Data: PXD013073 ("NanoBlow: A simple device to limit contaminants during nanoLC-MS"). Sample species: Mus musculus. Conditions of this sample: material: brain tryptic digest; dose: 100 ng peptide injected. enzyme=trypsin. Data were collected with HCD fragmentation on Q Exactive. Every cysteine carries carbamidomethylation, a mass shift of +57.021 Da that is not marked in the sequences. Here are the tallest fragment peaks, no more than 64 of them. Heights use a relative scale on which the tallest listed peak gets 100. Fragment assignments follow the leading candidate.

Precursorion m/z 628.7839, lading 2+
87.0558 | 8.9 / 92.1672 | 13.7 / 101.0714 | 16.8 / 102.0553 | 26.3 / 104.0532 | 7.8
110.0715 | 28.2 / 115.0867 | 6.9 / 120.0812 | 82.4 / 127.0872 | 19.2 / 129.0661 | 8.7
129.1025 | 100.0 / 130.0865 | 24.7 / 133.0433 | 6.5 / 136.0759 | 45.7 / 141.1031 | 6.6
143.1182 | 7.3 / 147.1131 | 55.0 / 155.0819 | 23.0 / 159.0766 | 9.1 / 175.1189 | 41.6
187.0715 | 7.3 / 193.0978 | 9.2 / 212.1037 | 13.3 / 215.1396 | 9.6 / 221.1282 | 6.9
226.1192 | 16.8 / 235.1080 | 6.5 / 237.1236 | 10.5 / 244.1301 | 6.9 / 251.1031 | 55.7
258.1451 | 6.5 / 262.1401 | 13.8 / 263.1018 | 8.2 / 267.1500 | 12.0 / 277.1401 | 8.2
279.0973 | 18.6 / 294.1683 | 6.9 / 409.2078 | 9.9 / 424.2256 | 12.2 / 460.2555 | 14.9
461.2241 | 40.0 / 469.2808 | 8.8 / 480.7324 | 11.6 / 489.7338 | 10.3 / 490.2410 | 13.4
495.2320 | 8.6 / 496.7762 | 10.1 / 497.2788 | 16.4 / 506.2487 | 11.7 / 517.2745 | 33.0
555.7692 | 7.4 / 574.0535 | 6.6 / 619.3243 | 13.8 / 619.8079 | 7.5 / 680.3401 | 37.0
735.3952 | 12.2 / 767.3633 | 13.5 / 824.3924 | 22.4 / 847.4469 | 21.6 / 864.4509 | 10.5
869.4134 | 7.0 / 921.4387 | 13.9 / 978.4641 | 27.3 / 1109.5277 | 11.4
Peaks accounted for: 175.1189 -> y(1) +R, 460.2555 -> y(4) +GLD, 517.2745 -> y(5) +G, 680.3401 -> y(6) +Y, 767.3633 -> y(7) +S, 824.3924 -> y(8) +G, 921.4387 -> y(9) +P, 461.2241 -> y(9)++, 978.4641 -> y(10) +G, 489.7338 -> y(10)++, 279.0973 -> b(2) +DY, 480.7324 -> y(10)-H2O++, 251.1031 -> a(2), 212.1037 -> internal GPG, 136.0759 -> Imm-Y
Proposed peptides:
1. DYGPGSYGGLDR, confident, 99%
Modifications: none | Molecular formula: C54H77N15O20 | Calculated mass: 1255.5469 Da | Mass error: +5.0 ppm | Matched intensity: 34% | Neutral mass: 1255.553 Da | Order not fixed by the main ion series: D1-Y2, G9-D11